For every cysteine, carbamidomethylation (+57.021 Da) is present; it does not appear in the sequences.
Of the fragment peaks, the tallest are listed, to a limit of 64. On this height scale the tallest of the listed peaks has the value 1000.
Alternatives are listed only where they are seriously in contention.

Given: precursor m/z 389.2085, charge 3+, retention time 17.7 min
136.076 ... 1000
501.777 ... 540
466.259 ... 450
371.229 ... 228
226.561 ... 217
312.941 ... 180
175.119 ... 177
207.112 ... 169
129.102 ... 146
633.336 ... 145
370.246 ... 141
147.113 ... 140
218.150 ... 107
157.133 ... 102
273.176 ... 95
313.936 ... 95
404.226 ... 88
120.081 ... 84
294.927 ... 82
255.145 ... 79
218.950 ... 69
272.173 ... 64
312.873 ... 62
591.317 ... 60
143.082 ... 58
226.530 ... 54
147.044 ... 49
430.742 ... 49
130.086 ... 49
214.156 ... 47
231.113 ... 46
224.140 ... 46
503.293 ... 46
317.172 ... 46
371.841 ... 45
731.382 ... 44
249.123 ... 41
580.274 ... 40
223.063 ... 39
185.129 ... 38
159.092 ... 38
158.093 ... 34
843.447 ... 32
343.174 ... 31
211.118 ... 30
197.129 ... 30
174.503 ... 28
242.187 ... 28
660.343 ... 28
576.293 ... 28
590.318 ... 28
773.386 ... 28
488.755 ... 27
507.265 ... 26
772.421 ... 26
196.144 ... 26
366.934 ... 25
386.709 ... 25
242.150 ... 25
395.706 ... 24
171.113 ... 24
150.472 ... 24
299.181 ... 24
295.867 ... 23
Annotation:
175.119 → y1+
272.173 → y2+
633.336 → y5+
317.172 → y5++
430.742 → y7++
466.259 → y8++
501.777 → y9++
731.382 → b7+
158.093 → y1-NH3+
255.145 → y2-NH3+
772.421 → y6-NH3+
386.709 → y6-NH3++
843.447 → y7-NH3+
207.112 → a2+
143.082 → internal AA
299.181 → internal AAR
136.076 → Y immonium
First choice: YAAARPTYPR (very strong, 99%)
Intensity explained: 50% | Bonds covered: 7 of 9 | From protein: Methyltransferase type 11 domain-containing protein (FOMPIDRAFT_1118218, S8FMF8) | Protein positions: 14-23 | Measured neutral mass: 1164.604 Da

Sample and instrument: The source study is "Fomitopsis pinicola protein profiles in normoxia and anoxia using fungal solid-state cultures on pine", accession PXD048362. Taxon: Fomitopsis pinicola. The peptides come from proteins digested with trypsin. The mass spectrometer used for acquisition was Orbitrap Exploris 480.